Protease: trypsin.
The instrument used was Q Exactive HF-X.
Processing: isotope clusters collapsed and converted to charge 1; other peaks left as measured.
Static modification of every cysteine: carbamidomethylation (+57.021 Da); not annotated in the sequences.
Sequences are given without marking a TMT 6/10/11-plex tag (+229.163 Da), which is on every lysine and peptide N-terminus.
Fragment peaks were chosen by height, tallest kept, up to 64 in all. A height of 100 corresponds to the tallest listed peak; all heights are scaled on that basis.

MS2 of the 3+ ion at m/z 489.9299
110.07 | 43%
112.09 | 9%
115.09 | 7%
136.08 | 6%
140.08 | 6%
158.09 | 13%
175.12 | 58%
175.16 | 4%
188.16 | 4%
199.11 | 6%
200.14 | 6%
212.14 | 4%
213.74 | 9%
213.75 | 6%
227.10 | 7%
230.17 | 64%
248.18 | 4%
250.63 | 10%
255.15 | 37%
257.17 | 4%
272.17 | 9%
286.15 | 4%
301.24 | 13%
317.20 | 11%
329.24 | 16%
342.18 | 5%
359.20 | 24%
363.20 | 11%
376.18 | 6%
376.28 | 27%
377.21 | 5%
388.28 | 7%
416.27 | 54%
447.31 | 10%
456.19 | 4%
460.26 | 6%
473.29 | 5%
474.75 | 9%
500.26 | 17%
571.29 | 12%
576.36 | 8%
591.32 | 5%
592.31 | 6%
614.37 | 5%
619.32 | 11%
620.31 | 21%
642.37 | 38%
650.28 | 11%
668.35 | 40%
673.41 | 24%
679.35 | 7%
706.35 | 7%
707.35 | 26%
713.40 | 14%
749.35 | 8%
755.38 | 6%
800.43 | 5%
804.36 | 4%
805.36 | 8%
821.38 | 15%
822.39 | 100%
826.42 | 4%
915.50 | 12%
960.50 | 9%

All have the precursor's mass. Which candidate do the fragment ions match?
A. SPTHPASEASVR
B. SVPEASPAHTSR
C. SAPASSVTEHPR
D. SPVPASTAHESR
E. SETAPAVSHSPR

B fits best. Matching b and y ions: 2 for A, 14 for B, 3 for C, 2 for D and 5 for E.

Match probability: 99%
What each peak is: 175.12 y1; 363.20 y3; 500.26 y4; 250.63 y4++; 571.29 y5; 286.15 y5++; 668.35 y6; 755.38 y7; 826.42 y8; 317.20 b1; 416.27 b2; 642.37 b4; 713.40 b5; 800.43 b6; 158.09 y1-NH3; 388.28 a2; 614.37 a4; 110.07 H immonium; 112.09 R-NH3 immonium; 230.17 intact tag